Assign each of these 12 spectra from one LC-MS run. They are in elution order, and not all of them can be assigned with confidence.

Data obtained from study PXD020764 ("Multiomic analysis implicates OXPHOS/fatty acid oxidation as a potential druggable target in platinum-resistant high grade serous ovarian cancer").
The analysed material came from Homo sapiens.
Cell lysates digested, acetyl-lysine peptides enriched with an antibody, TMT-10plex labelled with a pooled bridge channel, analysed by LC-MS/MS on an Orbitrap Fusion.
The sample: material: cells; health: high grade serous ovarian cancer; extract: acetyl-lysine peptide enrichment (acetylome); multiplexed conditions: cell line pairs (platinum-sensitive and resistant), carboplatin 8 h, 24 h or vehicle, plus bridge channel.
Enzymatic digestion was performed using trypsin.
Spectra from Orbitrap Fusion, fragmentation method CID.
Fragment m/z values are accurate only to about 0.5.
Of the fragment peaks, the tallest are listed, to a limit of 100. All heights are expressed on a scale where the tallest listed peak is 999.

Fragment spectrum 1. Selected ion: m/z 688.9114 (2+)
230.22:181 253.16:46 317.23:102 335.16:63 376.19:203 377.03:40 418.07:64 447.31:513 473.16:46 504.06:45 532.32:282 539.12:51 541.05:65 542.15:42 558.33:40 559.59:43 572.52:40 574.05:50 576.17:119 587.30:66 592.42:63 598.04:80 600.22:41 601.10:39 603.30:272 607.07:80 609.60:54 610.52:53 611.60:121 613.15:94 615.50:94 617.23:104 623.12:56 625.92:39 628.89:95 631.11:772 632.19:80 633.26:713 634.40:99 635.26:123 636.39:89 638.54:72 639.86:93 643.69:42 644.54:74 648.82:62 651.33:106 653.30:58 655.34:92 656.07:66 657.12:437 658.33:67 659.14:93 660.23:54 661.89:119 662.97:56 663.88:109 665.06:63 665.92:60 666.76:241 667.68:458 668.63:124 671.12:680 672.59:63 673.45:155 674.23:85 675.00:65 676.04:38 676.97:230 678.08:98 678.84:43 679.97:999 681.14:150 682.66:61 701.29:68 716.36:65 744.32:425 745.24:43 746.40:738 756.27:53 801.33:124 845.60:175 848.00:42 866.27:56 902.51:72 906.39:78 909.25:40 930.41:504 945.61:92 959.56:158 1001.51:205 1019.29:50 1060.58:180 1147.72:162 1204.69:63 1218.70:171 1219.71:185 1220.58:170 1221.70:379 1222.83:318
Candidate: (tmt)-STNVLGEAK(tmt)
Probability correct: 99%
Molecular formula: C54[13C]8H107N13[15N]2O19
Intensity explained: 45%
Bonds covered: 8 of 8
Protein match: Immunoglobulin G-binding protein A (spa, P38507)
Identified fragments:
  679.97 precursor-H2O^2+
  631.11 b4
  746.40 y5
  633.26 y4
  447.31 y2
  930.41 b7
  744.32 b5
  532.32 b3
  1001.51 b8
  376.19 y1
  1060.58 y8
  845.60 y6
  959.56 y7
  801.33 b6
  576.17 y3
  317.23 b1
  634.40 y4 iso1
  613.15 b4-H2O
  632.19 b4 iso1
  716.36 a5
  418.07 b2
  745.24 b5 iso1
  377.03 y1 iso1
  558.33 y3-H2O

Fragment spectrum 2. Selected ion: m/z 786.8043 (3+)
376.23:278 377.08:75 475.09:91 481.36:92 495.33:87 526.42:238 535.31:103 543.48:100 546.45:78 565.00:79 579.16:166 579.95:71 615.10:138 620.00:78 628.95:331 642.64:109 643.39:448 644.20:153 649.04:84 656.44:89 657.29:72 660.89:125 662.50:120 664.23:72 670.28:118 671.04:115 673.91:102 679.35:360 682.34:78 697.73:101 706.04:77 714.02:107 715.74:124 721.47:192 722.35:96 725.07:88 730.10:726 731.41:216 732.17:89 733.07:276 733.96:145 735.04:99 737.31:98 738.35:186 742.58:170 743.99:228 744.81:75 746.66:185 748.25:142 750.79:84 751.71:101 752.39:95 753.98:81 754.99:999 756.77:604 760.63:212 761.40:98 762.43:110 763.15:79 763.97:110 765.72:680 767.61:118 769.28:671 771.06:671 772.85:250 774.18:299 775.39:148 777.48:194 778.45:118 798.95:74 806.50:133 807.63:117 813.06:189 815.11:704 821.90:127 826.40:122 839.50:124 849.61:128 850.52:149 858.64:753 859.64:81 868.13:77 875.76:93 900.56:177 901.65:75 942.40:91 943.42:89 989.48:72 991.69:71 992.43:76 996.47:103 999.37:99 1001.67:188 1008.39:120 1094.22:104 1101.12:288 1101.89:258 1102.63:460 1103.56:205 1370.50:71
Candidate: (tmt)-NSSNK(tmt)PAVTTK(ac)SPAVK(tmt)
Probability correct: 99%
Molecular formula: C95[13C]12H183N24[15N]3O31
Intensity explained: 30%
Bonds covered: 10 of 15
Protein match: Nucleolar and coiled-body phosphoprotein 1 (NOLC1, Q14978)
Identified fragments:
  858.64 b12^2+
  730.10 b10^2+
  815.11 b11^2+
  1102.63 y8
  643.39 y4
  679.35 b9^2+
  628.95 b8^2+ or b14^3+
  376.23 y1
  1103.56 y8 iso1
  1001.67 y7
  900.56 y6
  644.20 y4 iso1
  1008.39 y15^2+
  942.40 b14^2+
  495.33 b5^2+
  546.45 y3
  620.00 b8-H2O^2+
  992.43 b15^2+
  377.08 y1 iso1
  901.65 y6 iso1
  989.48 b5

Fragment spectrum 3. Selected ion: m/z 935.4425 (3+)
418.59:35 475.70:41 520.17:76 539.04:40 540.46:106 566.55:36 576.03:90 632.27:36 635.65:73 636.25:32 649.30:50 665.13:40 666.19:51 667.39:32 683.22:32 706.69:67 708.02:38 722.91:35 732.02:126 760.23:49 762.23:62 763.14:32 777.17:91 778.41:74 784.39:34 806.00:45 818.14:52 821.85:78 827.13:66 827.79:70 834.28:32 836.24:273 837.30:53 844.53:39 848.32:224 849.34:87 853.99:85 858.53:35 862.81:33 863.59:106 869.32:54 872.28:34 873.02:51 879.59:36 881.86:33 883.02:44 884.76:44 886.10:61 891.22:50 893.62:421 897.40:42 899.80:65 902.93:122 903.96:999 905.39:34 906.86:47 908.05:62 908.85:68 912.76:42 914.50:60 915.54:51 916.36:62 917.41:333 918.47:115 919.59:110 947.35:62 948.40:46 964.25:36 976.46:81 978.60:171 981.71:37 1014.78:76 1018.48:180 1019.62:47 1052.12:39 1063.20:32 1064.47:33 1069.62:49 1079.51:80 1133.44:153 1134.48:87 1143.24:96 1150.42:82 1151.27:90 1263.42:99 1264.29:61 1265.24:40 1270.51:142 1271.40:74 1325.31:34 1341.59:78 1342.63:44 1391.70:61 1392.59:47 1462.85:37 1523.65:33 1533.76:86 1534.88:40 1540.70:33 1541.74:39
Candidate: (tmt)-C(cam)FEK(ac)NEAIQAAHDAVAQEGQC(cam)R via the M+1 peak
Probability correct: 99%
Molecular formula: C113[13C]4H184N35[15N]O40S2
Intensity explained: 42%
Bonds covered: 14 of 21
Protein match: Ubiquitin carboxyl-terminal hydrolase isozyme L1 (UCHL1, P09936)
Identified fragments:
  893.62 b13^2+
  836.24 b4 or b12^2+
  848.32 y7
  1018.48 y9
  978.60 b15^2+
  1133.44 y10
  1270.51 y11
  732.02 b10^2+
  540.46 b6^2+
  1263.42 b8
  777.17 y6
  576.03 b7^2+ or y16^3+
  849.34 y7 iso1
  1134.48 y10 iso1
  1533.76 b11
  853.99 y16-H2O^2+
  1150.42 b7
  1079.51 b6
  1341.59 y12
  520.17 y4
  1271.40 y11 iso1
  947.35 y8
  1391.70 b9
  1264.29 b8 iso1
  666.19 b3
  649.30 y5
  1392.59 b9 iso1
  1019.62 y9 iso1
  948.40 y8 iso1
  1342.63 y12 iso1
  1534.88 b11 iso1
  1541.74 y14 iso1
  862.81 y16^2+
  1540.70 y14

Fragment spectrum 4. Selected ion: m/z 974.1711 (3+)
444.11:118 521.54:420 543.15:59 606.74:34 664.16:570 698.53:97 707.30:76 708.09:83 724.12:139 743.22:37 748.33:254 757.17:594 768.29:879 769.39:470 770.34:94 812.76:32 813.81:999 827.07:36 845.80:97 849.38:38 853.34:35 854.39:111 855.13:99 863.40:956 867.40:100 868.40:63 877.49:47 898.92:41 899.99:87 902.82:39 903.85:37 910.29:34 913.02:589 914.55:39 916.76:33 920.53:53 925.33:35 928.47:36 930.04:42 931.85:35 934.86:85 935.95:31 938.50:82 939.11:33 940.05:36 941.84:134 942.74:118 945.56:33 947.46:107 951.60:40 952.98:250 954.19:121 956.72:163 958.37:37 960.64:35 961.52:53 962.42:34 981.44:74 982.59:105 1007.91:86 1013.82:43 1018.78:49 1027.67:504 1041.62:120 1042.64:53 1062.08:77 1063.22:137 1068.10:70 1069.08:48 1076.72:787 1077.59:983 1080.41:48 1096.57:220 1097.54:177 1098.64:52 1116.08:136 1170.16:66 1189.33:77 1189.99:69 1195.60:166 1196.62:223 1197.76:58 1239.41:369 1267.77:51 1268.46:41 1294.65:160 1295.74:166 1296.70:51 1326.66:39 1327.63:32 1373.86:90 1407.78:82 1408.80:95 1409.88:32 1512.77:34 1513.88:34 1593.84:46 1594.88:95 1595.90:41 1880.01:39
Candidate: (tmt)-DRPQ(deam)EADGIDSVIVVDNVPQVGPDR
Probability correct: 85%
Molecular formula: C121[13C]4H203N34[15N]O45
Intensity explained: 60%
Bonds covered: 15 of 24
Protein match: Eukaryotic translation initiation factor 3 subunit B (EIF3B, P55884)
Identified fragments:
  813.81 b13^2+
  863.40 b14^2+
  768.29 y7
  1076.72 b18^2+
  757.17 b12^2+
  913.02 b15^2+
  664.16 b10^2+
  1027.67 b17^2+
  769.39 y7 iso1
  521.54 b7^2+
  1239.41 b21^2+
  748.33 b12-H2O^2+
  1096.57 y10
  1195.60 y11
  1294.65 y12
  444.11 y4
  854.39 b14-H2O^2+
  867.40 y8
  855.13 y16^2+
  1373.86 b24^2+
  708.09 b11^2+
  1407.78 y13
  981.44 y9
  868.40 y8 iso1
  543.15 y5
  1267.77 b22^2+
  1593.84 y15
  849.38 y8-H2O
  940.05 y18^2+

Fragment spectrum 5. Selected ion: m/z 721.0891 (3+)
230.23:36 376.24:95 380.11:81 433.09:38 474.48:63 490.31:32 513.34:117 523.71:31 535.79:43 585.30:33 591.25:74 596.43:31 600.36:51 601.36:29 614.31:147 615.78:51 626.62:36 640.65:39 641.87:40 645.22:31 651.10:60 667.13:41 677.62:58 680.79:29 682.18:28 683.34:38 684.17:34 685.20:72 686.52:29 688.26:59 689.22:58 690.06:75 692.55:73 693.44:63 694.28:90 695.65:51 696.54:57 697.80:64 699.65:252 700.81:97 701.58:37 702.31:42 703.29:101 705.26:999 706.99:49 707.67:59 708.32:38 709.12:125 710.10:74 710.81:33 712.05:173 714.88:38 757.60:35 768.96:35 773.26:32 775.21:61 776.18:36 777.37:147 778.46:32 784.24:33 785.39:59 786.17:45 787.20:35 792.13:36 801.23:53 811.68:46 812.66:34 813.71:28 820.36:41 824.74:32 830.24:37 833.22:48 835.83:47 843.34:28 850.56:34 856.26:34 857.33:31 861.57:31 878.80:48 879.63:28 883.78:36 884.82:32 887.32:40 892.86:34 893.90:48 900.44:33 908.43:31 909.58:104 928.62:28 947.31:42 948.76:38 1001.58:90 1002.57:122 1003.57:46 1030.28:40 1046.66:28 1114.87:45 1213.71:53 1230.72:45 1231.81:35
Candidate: (tmt)-LFTPSPEIVK(ac)YTHK(tmt) via the M+1 peak
Probability correct: 99%
Molecular formula: C97[13C]8H164N20[15N]2O26
Intensity explained: 15%
Bonds covered: 11 of 13
Protein match: Polyribonucleotide nucleotidyltransferase 1, mitochondrial (PNPT1, Q8TCS8)
Identified fragments:
  614.31 y3
  777.37 y4
  513.34 y2
  909.58 y13^2+
  376.24 y1
  1001.58 b7
  591.25 b3
  688.26 b4
  1213.71 b9
  778.46 y4 iso1
  490.31 b2
  1046.66 y6

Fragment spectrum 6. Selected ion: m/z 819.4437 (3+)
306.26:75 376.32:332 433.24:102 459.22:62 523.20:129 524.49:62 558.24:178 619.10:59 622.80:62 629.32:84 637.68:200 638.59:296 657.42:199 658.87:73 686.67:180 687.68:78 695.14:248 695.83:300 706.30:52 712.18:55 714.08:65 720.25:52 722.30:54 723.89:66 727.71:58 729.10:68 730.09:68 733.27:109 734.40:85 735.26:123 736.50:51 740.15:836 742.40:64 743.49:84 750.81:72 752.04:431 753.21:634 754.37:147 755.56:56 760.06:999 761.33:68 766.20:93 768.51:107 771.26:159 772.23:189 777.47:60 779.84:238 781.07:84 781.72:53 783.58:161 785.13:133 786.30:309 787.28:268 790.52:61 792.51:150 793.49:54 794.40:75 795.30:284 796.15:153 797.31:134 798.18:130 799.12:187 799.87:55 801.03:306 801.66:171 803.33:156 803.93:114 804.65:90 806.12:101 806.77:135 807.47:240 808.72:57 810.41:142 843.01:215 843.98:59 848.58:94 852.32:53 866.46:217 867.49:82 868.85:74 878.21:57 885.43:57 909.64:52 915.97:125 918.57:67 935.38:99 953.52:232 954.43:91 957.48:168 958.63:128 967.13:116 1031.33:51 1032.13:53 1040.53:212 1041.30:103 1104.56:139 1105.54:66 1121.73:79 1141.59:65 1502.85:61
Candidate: (tmt)-GTAVVNGEFK(ac)DLSLDDFK(tmt) via the M+1 peak
Probability correct: 99%
Molecular formula: C105[13C]8H177N23[15N]2O35
Intensity explained: 33%
Bonds covered: 12 of 17
Protein match: Thioredoxin-dependent peroxide reductase, mitochondrial (PRDX3, P30048)
Identified fragments:
  753.21 y4
  752.04 b12^2+
  376.32 y1
  786.30 b13-H2O^2+
  695.83 b11^2+
  795.30 b13^2+
  953.52 y6
  866.46 y5
  843.01 y12^2+ or b14-H2O^2+
  1040.53 b17^2+
  657.42 b5
  558.24 b4
  957.48 b8
  754.37 y4 iso1
  810.41 b7-H2O
  1104.56 b9
  958.63 b8 iso1
  967.13 b16^2+
  954.43 y6 iso1
  867.49 y5 iso1
  1105.54 b9 iso1
  459.22 b3
  1502.85 b12
  909.64 b15^2+

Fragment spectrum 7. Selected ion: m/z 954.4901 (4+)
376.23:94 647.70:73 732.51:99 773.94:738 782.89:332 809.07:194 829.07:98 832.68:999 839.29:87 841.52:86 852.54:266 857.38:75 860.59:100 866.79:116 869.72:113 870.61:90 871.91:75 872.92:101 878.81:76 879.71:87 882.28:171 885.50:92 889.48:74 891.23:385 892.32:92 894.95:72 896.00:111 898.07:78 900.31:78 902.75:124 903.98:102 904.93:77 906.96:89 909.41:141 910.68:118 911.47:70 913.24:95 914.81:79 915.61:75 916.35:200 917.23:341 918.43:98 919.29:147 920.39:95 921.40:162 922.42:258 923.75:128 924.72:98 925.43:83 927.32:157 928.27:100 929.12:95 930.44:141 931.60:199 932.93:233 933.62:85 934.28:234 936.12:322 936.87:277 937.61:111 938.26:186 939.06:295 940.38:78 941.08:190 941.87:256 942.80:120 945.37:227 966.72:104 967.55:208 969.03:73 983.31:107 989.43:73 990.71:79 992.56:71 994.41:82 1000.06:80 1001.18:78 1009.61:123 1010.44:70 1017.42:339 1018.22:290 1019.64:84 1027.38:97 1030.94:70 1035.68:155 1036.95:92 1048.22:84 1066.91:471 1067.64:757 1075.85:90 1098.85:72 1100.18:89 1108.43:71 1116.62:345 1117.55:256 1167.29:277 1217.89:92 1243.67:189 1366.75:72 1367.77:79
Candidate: (tmt)-YWSQQIEESTTVVTTQSAEVGAAETTLTELRR via the M+1 peak
Probability correct: 90%
Molecular formula: C161[13C]4H266N43[15N]O59
Intensity explained: 19%
Bonds covered: 10 of 31
Protein match: Keratin, type I cytoskeletal 18 (KRT18, P05783)
Identified fragments:
  1066.91 y20^2+
  891.23 b13^2+
  1116.62 y21^2+
  1017.42 y19^2+
  1167.29 y22^2+
  852.54 y16^2+
  922.42 b5
  809.07 y15^2+
  1243.67 y11-NH3
  1035.68 b6
  1217.89 y23^2+
  989.43 y8

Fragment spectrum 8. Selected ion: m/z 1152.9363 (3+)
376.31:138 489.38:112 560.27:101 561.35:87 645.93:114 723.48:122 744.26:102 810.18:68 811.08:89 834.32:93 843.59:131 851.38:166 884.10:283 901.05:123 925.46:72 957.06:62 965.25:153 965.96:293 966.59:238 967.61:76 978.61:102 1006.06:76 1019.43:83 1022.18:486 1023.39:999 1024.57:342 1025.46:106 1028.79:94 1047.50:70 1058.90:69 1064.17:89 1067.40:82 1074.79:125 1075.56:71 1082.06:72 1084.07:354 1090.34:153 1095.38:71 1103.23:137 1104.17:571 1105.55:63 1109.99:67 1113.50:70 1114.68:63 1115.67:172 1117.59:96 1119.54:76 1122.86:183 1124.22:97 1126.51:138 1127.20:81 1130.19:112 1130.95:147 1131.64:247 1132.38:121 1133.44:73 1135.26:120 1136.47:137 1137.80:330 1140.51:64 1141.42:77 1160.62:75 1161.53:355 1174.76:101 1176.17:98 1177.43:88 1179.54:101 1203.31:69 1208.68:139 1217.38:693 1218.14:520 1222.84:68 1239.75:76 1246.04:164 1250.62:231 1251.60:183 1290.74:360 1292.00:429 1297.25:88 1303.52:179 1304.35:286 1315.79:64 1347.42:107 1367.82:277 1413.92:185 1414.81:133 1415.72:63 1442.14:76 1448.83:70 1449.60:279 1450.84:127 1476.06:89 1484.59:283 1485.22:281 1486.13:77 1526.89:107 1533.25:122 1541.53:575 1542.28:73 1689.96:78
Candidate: (tmt)-THYIVGYNLPSYEYLYN(deam)LGDQYALK(tmt)
Probability correct: 30%
Runners-up: (tmt)-THYIVGYNLPSYEYLYNLGDQYALK(tmt) via the M+1 peak, probability 20%
Identified fragments, assuming the first:
  1023.39 y7
  1217.38 b18^2+
  1541.53 b24^2+
  1022.18 b15^2+
  1290.74 b9
  1161.53 b17^2+
  1084.07 y16^2+
  1024.57 y7 iso1
  965.96 b14^2+
  884.10 b13^2+
  1484.59 b23^2+
  1449.60 b22^2+
  1367.82 b21^2+
  966.59 y6
  1413.92 y22^2+
  1303.52 b20^2+
  851.38 y5
  1246.04 b19^2+
  1208.68 b18-H2O^2+
  376.31 y1
  1136.47 y8
  843.59 b5
  723.48 y4
  645.93 b9^2+
  489.38 y2
  744.26 b4
  560.27 y3
  1177.43 b8
  967.61 y6 iso1
  1119.54 y8-NH3
  1160.62 b8-NH3
  1140.51 y17^2+

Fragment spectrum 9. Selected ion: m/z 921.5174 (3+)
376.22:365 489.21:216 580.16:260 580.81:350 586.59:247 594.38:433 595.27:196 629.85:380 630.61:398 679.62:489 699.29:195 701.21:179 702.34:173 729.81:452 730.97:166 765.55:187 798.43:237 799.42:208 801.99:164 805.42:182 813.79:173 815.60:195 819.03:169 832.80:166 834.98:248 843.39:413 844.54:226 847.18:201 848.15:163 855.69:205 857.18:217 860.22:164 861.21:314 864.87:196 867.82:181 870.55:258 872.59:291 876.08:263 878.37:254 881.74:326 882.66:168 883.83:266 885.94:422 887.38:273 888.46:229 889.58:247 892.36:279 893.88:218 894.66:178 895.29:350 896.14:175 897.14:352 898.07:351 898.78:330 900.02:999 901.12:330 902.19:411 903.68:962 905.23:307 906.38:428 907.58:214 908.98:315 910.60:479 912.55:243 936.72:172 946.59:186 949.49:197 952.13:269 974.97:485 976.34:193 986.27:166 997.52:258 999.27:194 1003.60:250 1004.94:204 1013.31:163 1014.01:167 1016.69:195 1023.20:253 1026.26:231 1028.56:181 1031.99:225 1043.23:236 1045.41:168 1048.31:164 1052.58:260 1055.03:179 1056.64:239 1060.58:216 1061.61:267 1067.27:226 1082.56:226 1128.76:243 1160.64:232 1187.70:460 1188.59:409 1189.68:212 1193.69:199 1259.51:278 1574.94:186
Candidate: (tmt)-DIALGVFDVVVTDPSC(cam)PASVLK(tmt) via the M+2 peak
Probability correct: 90%
Molecular formula: C119[13C]8H208N26[15N]2O37S
Intensity explained: 19%
Bonds covered: 11 of 21
Protein match: TP53-binding protein 1 (TP53BP1, Q12888)
Identified fragments:
  679.62 b11^2+
  1187.70 y9
  729.81 b12^2+
  594.38 y9^2+
  843.39 y6
  1188.59 y9 iso1
  376.22 y1
  908.98 y15^2+
  870.55 b15-H2O^2+
  1003.60 y7
  798.43 b6
  844.54 y6 iso1
  1031.99 y17^2+
  489.21 y2
  1060.58 b8
  699.29 b5

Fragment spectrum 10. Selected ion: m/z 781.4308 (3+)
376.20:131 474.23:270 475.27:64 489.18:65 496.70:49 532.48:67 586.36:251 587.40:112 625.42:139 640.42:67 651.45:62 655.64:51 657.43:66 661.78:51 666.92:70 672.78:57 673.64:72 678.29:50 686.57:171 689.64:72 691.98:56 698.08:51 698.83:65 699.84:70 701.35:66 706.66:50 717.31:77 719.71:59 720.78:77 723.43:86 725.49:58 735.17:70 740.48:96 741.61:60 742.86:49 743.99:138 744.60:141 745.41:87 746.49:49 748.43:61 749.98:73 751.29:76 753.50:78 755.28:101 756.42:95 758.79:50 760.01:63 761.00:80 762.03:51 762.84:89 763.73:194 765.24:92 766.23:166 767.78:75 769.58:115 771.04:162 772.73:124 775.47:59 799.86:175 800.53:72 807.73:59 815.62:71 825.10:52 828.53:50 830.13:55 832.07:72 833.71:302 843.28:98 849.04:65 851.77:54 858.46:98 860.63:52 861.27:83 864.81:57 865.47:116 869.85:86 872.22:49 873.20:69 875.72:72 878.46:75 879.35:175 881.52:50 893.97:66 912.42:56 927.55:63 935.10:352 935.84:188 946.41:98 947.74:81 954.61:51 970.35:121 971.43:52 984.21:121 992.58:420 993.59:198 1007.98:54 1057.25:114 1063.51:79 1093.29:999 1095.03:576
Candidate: (tmt)-EDLVFIFWAPESAPLK(tmt) + a sodium ion in place of a proton (+21.982 Da) (site open)
Probability correct: 90%
Identified fragments:
  992.58 y7
  935.10 y14^2+
  474.23 b2
  586.36 y3
  993.59 y7 iso1
  879.35 b13^2+
  799.86 b11^2+
  686.57 b4
  744.60 y5
  625.42 y9^2+
  376.20 y1
  755.28 y11^2+
  843.28 b12^2+
  946.41 b6
  745.41 y5 iso1
  1063.51 y8
  657.43 y4
  475.27 b2 iso1

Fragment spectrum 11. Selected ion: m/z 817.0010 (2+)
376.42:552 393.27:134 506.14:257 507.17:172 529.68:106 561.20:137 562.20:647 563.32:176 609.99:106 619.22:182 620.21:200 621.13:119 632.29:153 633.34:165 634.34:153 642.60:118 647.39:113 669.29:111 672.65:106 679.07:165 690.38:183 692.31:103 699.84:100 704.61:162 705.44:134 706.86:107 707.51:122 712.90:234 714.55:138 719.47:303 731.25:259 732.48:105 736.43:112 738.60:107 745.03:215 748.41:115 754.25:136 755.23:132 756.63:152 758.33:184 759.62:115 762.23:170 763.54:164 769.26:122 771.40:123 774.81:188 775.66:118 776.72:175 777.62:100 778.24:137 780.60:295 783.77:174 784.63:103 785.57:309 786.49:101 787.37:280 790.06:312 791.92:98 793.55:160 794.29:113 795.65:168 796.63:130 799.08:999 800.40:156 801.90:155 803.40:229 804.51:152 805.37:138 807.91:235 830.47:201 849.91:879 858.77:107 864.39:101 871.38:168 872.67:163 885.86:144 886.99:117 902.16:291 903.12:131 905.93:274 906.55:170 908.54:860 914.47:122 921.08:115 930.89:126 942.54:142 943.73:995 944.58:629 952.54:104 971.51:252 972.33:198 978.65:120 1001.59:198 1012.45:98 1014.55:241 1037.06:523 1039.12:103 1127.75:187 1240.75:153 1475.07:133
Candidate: (tmt)-YLIALVVGALESR
Probability correct: 99%
Molecular formula: C73[13C]4H130N17[15N]O20
Intensity explained: 23%
Bonds covered: 7 of 12
Protein match: Leukotriene A-4 hydrolase (LTA4H, P09960)
Identified fragments:
  943.73 y9
  944.58 y9 iso1
  785.57 b5-H2O
  731.25 y7
  506.14 b2
  1014.55 y10
  807.91 precursor-H2O^2+
  803.40 b5
  830.47 y8
  1001.59 b7
  1127.75 y11
  690.38 b4
  619.22 b3
  632.29 y6
  1240.75 y12
  804.51 b5 iso1
  393.27 b1
  786.49 b5-H2O iso1

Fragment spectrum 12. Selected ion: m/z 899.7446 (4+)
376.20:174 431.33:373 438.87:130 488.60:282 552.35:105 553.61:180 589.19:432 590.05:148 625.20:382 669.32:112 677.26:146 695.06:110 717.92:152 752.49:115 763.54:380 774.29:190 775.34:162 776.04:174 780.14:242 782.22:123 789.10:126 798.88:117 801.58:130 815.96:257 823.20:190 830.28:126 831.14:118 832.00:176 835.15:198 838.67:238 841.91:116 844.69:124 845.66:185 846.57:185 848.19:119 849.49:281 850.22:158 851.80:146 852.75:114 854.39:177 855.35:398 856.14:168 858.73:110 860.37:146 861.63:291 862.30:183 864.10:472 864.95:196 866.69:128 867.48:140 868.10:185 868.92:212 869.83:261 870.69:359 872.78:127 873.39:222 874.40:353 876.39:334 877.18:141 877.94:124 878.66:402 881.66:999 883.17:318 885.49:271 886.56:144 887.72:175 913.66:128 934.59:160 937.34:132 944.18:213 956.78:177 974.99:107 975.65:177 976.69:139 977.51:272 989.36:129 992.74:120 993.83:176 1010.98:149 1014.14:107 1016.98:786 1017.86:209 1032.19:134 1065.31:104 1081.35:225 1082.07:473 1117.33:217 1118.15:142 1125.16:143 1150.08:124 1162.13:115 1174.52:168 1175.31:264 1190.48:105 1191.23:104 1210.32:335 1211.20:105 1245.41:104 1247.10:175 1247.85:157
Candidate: (tmt)-GISEFIVMAADAEPLEIILHLPLLC(cam)EDK(tmt) via the M+1 peak
Probability correct: 99%
Molecular formula: C158[13C]8H270N34[15N]2O47S2
Intensity explained: 15%
Bonds covered: 8 of 27
Protein match: NHP2-like protein 1 (SNU13, P55769)
Identified fragments:
  1016.98 y15^2+
  878.66 b15-H2O^2+
  763.54 b5
  874.40 y21^3+
  876.39 b6
  780.14 y4
  1081.35 y16^2+
  376.20 y1
  1245.41 y20^2+